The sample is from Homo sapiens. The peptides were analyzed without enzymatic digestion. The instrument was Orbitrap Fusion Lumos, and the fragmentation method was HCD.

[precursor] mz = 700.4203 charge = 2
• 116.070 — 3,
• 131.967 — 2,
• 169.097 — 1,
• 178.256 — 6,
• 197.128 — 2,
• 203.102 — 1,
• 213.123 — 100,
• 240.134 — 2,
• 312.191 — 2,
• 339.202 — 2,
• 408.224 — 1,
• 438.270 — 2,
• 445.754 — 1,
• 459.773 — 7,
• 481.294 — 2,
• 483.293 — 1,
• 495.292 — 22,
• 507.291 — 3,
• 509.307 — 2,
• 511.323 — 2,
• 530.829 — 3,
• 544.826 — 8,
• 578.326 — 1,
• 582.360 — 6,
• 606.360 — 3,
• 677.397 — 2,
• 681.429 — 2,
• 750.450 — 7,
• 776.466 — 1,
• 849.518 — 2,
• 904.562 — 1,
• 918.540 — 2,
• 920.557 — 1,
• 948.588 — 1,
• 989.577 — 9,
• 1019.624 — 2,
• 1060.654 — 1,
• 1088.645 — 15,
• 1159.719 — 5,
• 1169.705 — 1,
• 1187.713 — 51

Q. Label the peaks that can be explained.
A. y1 at 116.070 | y2 at 213.123 | y3 at 312.191 | b2 at 197.128 | b5 at 511.323 | b6 at 582.360 | b8 at 750.450 | b10 at 918.540 | b10++ at 459.773 | b11 at 989.577 | b11++ at 495.292 | b12 at 1088.645 | b12++ at 544.826 | b13 at 1187.713 | b13-H2O at 1169.705 | a12 at 1060.654 | a13 at 1159.719 | int AP at 169.097 | int APA at 240.134 | int VAPA at 339.202 | int PAPAA at 408.224 | int PAAVV at 438.270 | int PSKVA at 483.293 | int PAPAAV at 507.291

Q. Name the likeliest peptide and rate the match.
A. VPSKVAPAPAAVVPP - near certain, 99%

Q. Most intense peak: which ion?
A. Peak at m/z 213.123, assigned y2: the last 2 residues (PP), charge 1+.